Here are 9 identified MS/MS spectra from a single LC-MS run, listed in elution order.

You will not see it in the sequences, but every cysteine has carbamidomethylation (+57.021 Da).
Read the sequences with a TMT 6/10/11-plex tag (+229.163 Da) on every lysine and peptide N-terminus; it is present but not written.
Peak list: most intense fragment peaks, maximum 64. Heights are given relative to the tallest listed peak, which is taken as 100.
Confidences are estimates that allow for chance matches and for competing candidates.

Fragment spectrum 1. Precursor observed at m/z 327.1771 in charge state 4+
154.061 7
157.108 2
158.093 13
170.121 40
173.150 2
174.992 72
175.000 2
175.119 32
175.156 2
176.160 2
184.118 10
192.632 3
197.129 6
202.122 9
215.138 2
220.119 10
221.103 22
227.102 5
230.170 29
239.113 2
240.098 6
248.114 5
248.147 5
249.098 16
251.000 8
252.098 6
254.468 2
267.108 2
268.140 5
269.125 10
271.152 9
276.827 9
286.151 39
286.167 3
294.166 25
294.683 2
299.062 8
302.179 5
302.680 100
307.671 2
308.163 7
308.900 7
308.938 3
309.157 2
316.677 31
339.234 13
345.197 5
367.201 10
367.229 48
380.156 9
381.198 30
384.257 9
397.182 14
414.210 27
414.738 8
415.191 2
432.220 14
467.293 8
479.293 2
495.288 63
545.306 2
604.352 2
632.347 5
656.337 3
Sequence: HQHELEQR
Confidence: 0.99
Peak assignments:
| m/z | ion |
|---|---|
| 495.29 | b2 |
| 367.23 | b1 |
| 286.15 | y2-NH3 |
| 175.12 | y1 |
| 316.68 | b3++ |
| 381.20 | b4++ |
| 230.17 | intact tag |
| 414.21 | y3-H2O |
| 249.10 | HE-H2O internal |
| 432.22 | y3 |
| 158.09 | y1-NH3 |
| 339.23 | a1 |
| 184.12 | b1++ |
| 467.29 | a2 |
| 308.16 | b3-NH3++ |
| 632.35 | b3 |
| 248.15 | b2++ |
| 656.34 | y5-H2O |
| 545.31 | y4 |
| 415.19 | y3-NH3 |
| 254.47 | b4+++ |
| 307.67 | b3-H2O++ |
| 604.35 | a3 |
| 157.11 | y1-H2O |
| 267.11 | HE internal |
| 239.11 | HE-CO internal |

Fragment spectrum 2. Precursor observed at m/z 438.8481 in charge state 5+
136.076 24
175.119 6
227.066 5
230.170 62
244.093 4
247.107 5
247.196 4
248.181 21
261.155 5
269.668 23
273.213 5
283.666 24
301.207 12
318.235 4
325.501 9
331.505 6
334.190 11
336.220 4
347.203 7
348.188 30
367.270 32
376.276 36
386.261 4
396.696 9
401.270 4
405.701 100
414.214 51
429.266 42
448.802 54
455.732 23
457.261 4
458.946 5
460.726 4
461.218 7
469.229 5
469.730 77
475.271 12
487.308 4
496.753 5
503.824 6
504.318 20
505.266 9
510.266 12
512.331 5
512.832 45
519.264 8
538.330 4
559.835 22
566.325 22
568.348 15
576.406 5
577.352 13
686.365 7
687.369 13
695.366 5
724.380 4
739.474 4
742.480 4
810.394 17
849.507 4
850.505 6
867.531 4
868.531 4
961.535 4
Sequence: AQHEDQVEQYKK
Confidence: 0.99
Peak assignments:
| m/z | ion |
|---|---|
| 405.70 | b5++ |
| 469.73 | b6++ |
| 230.17 | intact tag |
| 448.80 | y3++ |
| 512.83 | y4++ |
| 429.27 | b2 |
| 376.28 | y1 |
| 367.27 | y2++ |
| 348.19 | b4++ |
| 283.67 | b3++ |
| 136.08 | Imm-Y |
| 566.33 | b3 |
| 504.32 | y4-NH3++ |
| 810.39 | b5 |
| 568.35 | y5-H2O++ |
| 577.35 | y5++ |
| 301.21 | b1 |
| 396.70 | b5-H2O++ |
| 519.26 | b7++ |
| 461.22 | b6-NH3++ |
| 695.37 | b4 |
| 273.21 | a1 |
| 460.73 | b6-H2O++ |
| 538.33 | a3 |
| 401.27 | a2 |
| 244.09 | DQ internal |

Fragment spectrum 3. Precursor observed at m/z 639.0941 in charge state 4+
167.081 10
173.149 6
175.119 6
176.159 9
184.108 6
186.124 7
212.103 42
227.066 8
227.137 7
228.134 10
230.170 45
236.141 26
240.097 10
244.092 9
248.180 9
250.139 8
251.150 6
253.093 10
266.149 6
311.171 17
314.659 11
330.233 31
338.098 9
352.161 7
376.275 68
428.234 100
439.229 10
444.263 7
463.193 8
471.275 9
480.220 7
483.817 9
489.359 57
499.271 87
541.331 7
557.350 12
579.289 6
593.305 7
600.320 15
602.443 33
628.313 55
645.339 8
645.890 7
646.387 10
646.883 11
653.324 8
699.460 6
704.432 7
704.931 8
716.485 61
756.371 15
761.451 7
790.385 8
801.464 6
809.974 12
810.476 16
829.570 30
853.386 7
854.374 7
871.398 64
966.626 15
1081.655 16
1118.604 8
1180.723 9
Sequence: M(ox)DAEQDPNVQVDHLNLLK
Confidence: 0.90
Peak assignments:
| m/z | ion |
|---|---|
| 428.23 | b2-CH4SO |
| 499.27 | b3-CH4SO |
| 376.28 | y1 |
| 871.40 | b6-CH4SO |
| 716.49 | y4 |
| 489.36 | y2 |
| 628.31 | b4-CH4SO |
| 230.17 | intact tag |
| 602.44 | y3 |
| 829.57 | y5 |
| 311.17 | PNV internal |
| 810.48 | y12++ M+1 |
| 1081.66 | y7 |
| 966.63 | y6 |
| 756.37 | b5-CH4SO |
| 809.97 | y12++ |
| 646.88 | y9-NH3++ M+1 |
| 646.39 | y9-NH3++ |
| 439.23 | PNVQ internal |
| 483.82 | y6++ |
| 1180.72 | y8 |
| 653.32 | PNVQVD internal |
| 704.93 | y10++ M+1 |
| 761.45 | y11++ |
| 541.33 | y7++ |
| 352.16 | VDH internal |
| 704.43 | y10++ |
| 480.22 | QVDH internal |
| 854.37 | b13-NH3++ |
| 645.89 | y9-H2O++ |
| 699.46 | y4-NH3 |
| 801.46 | y12-NH3++ |

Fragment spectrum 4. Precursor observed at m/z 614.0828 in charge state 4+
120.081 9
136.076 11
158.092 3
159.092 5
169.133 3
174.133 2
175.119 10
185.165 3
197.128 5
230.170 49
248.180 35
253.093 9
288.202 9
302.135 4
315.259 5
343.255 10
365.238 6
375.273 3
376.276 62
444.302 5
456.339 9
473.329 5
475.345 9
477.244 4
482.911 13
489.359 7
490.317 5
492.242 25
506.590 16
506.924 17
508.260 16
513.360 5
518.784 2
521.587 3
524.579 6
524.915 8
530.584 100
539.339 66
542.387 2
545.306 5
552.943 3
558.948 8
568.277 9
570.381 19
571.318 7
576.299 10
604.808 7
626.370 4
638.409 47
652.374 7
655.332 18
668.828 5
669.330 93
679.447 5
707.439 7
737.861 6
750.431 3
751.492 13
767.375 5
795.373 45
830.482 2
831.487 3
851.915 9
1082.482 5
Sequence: YDGTTLRDGEHDLIVYK
Confidence: 0.99
Peak assignments:
| m/z | ion |
|---|---|
| 530.58 | b12+++ |
| 669.33 | b10++ |
| 539.34 | y2 |
| 376.28 | y1 |
| 230.17 | intact tag |
| 638.41 | y3 |
| 795.37 | b12++ |
| 492.24 | b11+++ |
| 508.26 | b2 |
| 751.49 | y4 |
| 136.08 | Imm-Y |
| 576.30 | b8++ |
| 253.09 | HD internal |
| 568.28 | b13+++ |
| 851.92 | b13++ |
| 604.81 | b9++ |
| 737.86 | b11++ |
| 365.24 | a1 |
| 767.38 | b5 |
| 518.78 | b7++ |

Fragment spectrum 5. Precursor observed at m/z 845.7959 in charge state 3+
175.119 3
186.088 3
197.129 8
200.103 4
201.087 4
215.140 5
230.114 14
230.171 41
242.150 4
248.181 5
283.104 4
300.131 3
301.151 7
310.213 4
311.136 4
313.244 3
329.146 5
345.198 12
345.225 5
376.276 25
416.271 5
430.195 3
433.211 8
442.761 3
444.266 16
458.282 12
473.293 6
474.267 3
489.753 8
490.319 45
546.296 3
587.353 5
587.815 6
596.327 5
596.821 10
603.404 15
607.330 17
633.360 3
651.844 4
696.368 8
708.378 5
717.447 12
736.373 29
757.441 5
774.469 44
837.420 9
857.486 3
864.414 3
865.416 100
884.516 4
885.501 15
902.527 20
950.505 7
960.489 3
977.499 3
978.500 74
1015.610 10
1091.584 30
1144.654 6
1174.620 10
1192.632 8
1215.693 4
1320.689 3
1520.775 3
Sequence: DVYEELLTQAEIQGNINK
Confidence: 0.99
Peak assignments:
| m/z | ion |
|---|---|
| 865.42 | b5 |
| 978.50 | b6 |
| 490.32 | y2 |
| 774.47 | y5 |
| 230.17 | intact tag |
| 1091.58 | b7 |
| 736.37 | b4 |
| 376.28 | y1 |
| 902.53 | y6 |
| 607.33 | b3 |
| 444.27 | b2 |
| 885.50 | y6-NH3 |
| 603.40 | y3 |
| 230.11 | TQ internal |
| 717.45 | y4 |
| 345.20 | b1 |
| 1174.62 | b8-H2O |
| 1015.61 | y7 |
| 837.42 | a5 |
| 1192.63 | b8 |
| 197.13 | LT-H2O internal |
| 950.51 | a6 |
| 301.15 | TQA internal |
| 1144.65 | y8 |
| 473.29 | y2-NH3 |
| 757.44 | y5-NH3 |
| 215.14 | LT internal |
| 329.15 | QAE internal |
| 708.38 | a4 |
| 416.27 | a2 |
| 200.10 | QA internal |
| 1215.69 | y9 |
| 242.15 | IQ internal |
| 201.09 | AE internal |
| 311.14 | QAE-H2O internal |
| 960.49 | b6-H2O |
| 430.20 | TQAE internal |
| 1320.69 | b9 |
| 300.13 | QGN internal |
| 1520.78 | b11 |
| 186.09 | QG internal |

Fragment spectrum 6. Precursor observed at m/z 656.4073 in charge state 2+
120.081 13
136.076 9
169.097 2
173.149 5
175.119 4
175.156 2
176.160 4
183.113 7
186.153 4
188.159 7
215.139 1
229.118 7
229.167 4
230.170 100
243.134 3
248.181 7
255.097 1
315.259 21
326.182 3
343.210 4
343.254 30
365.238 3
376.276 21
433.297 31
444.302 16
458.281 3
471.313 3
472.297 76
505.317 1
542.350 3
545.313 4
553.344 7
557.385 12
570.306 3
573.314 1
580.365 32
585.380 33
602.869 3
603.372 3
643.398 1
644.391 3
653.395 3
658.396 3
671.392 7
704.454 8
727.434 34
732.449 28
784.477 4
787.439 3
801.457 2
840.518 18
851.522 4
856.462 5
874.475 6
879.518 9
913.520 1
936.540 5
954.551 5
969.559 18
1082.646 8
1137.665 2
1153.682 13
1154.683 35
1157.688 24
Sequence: LEIFFGK
Confidence: 0.99
Peak assignments:
| m/z | ion |
|---|---|
| 230.17 | intact tag |
| 472.30 | b2 |
| 727.43 | y4 |
| 585.38 | b3 |
| 580.37 | y3 |
| 433.30 | y2 |
| 343.25 | b1 |
| 732.45 | b4 |
| 376.28 | y1 |
| 315.26 | a1 |
| 969.56 | y6 |
| 840.52 | y5 |
| 444.30 | a2 |
| 120.08 | Imm-F |
| 557.39 | a3 |
| 879.52 | b5 |
| 704.45 | a4 |
| 936.54 | b6 |
| 851.52 | a5 |
| 243.13 | EI internal |
| 215.14 | EI-CO internal |

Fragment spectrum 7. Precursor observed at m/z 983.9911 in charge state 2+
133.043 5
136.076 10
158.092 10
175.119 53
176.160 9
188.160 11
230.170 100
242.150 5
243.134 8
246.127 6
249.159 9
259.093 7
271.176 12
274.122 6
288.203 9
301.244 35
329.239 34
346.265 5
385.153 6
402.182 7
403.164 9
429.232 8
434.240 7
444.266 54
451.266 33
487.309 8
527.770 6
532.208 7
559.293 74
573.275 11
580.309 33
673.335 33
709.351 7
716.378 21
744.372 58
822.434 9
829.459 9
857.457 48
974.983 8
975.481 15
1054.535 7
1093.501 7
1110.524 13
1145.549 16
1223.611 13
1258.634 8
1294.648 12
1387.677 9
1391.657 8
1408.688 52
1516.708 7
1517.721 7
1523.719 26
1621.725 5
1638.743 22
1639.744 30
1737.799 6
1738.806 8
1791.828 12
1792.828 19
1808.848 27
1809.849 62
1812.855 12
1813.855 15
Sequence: VDDNALQCLEEYLR
Confidence: 0.99
Peak assignments:
| m/z | ion |
|---|---|
| 230.17 | intact tag |
| 559.29 | b3 |
| 744.37 | b5 |
| 444.27 | b2 |
| 175.12 | y1 |
| 1408.69 | y11 |
| 857.46 | b6 |
| 301.24 | a1 |
| 329.24 | b1 |
| 451.27 | y3 |
| 580.31 | y4 |
| 673.34 | b4 |
| 1639.74 | y13 M+1 |
| 1523.72 | y12 |
| 1638.74 | y13 |
| 716.38 | a5 |
| 1145.55 | b8 |
| 975.48 | p-NH3++ |
| 1110.52 | y8 |
| 1223.61 | y9 |
| 271.18 | y2-NH3 |
| 1294.65 | y10 |
| 136.08 | Imm-Y |
| 158.09 | y1-NH3 |
| 403.16 | CLE internal |
| 822.43 | y6 |
| 1387.68 | b10 |
| 829.46 | a6 |
| 288.20 | y2 |
| 974.98 | p-H2O++ |
| 1258.63 | b9 |
| 1391.66 | y11-NH3 |
| 243.13 | LE internal |
| 709.35 | y5 |
| 259.09 | EE internal |
| 1093.50 | y8-NH3 |
| 1517.72 | b11 M+1 |
| 434.24 | y3-NH3 |
| 1516.71 | b11 |
| 532.21 | CLEE internal |
| 402.18 | LQC internal |
| 274.12 | CL internal |
| 385.15 | CLE-H2O internal |
| 246.13 | CL-CO internal |
| 1621.73 | y13-NH3 |
| 242.15 | LQ internal |
| 133.04 | Imm-C(cam) |

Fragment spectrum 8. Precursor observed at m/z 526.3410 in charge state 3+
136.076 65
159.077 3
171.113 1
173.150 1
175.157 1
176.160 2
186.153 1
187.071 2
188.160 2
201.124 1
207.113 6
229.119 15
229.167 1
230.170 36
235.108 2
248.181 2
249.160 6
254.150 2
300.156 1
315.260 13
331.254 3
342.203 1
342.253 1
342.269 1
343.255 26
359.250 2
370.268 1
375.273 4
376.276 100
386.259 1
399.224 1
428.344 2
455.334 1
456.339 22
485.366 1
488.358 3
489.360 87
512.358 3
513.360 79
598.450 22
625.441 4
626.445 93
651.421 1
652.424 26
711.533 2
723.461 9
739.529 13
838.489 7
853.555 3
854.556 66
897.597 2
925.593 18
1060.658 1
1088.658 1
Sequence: ILGLLDAYLK
Confidence: 0.99
Peak assignments:
| m/z | ion |
|---|---|
| 376.28 | y1 |
| 626.45 | b4 |
| 489.36 | y2 |
| 513.36 | b3 |
| 854.56 | b6 |
| 136.08 | Imm-Y |
| 230.17 | intact tag |
| 343.26 | b1 |
| 652.42 | y3 |
| 456.34 | b2 |
| 598.45 | a4 |
| 925.59 | b7 |
| 229.12 | LD internal |
| 315.26 | a1 |
| 739.53 | b5 |
| 723.46 | y4 |
| 838.49 | y5 |
| 207.11 | AY-CO internal |
| 159.08 | DA-CO internal |
| 428.34 | a2 |
| 359.25 | y1-NH3 |
| 897.60 | a7 |
| 711.53 | a5 |
| 235.11 | AY internal |
| 187.07 | DA internal |
| 1088.66 | b8 |
| 342.20 | LLD internal |
| 201.12 | LD-CO internal |
| 300.16 | LDA internal |
| 399.22 | GLLD internal |
| 485.37 | a3 |
| 1060.66 | a8 |
| 171.11 | LG internal |

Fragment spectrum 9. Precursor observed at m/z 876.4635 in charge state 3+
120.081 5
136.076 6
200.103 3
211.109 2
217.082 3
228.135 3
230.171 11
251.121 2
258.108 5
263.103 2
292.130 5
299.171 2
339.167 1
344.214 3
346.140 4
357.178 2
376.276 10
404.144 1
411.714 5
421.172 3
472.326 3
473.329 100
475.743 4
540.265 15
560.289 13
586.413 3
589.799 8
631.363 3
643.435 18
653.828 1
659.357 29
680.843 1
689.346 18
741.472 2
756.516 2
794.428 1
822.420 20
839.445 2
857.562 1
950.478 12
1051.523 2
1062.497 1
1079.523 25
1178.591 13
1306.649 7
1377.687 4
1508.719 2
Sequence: NSEVYQEVQAMFDTLGIPK
Confidence: 0.99
Peak assignments:
| m/z | ion |
|---|---|
| 473.33 | y2 |
| 659.36 | b4 |
| 1079.52 | b7 |
| 822.42 | b5 |
| 643.44 | y4 |
| 560.29 | b3 |
| 1178.59 | b8 |
| 950.48 | b6 |
| 230.17 | intact tag |
| 376.28 | y1 |
| 1306.65 | b9 |
| 136.08 | Imm-Y |
| 292.13 | YQ internal |
| 120.08 | Imm-F |
| 258.11 | QE internal |
| 1377.69 | b10 |
| 631.36 | a4 |
| 421.17 | YQE internal |
| 200.10 | QA internal |
| 586.41 | y3 |
| 228.14 | VQ internal |
| 217.08 | SE internal |
| 344.21 | b1 |
| 756.52 | y5 |
| 1508.72 | b11 |
| 357.18 | QEV internal |
| 263.10 | FD internal |
| 1051.52 | a7 |
| 299.17 | VQA internal |
| 1062.50 | b7-NH3 |
| 857.56 | y6 |
| 794.43 | a5 |
| 339.17 | QEV-H2O internal |

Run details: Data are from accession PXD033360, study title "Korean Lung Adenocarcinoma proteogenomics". Species of origin: Homo sapiens. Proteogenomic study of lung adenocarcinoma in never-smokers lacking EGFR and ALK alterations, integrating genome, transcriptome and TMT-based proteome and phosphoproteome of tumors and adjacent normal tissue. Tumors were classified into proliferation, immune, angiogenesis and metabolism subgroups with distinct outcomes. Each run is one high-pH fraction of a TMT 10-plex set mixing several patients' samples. Conditions of this sample: material: lung tissue; clinical group: never-smoker lung adenocarcinoma without EGFR or ALK alteration; extract: tryptic peptides, high-pH reversed-phase fraction, global proteome; fraction: 7. Protein cleavage by trypsin. Instrument: Q Exactive, HCD.